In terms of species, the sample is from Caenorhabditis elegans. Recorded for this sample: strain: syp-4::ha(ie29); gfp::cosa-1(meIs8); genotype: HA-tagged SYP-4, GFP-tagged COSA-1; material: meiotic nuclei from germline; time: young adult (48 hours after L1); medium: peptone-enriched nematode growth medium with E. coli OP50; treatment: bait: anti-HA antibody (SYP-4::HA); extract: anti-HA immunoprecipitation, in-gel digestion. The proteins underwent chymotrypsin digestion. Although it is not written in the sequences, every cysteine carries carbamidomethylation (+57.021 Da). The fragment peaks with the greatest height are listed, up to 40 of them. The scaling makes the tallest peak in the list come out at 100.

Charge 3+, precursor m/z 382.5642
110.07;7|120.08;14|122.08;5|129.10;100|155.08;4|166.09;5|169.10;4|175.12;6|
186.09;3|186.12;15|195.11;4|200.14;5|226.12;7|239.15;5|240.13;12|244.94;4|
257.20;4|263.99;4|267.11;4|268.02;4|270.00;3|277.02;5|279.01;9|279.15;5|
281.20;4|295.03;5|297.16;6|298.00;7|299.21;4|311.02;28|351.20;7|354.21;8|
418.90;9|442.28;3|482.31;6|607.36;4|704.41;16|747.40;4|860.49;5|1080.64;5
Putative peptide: KGQKPGAKKGF
Confidence in the match: near certain
Mods: none | Monoisotopic mass: 1144.6717 Da | Error: -0.8 ppm | Cleavages seen: 5 of 10 | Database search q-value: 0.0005 | Source protein: RNA helicase (ddx-27, Q95XM9) | Position in protein: 691-701 | Cleavage: one end was not made by the enzyme | Order not fixed by the main ion series: K1-G2, Q3-K4, G6-K8, K9-G10
Peak annotations:
166.09 y1
351.20 y3
607.36 y6
704.41 y7
186.12 b2
442.28 b4
169.10 b2-NH3
297.16 b3-NH3
226.12 int(PGA)
354.21 int(QKP)
482.31 int(PGAKK)
120.08 imm F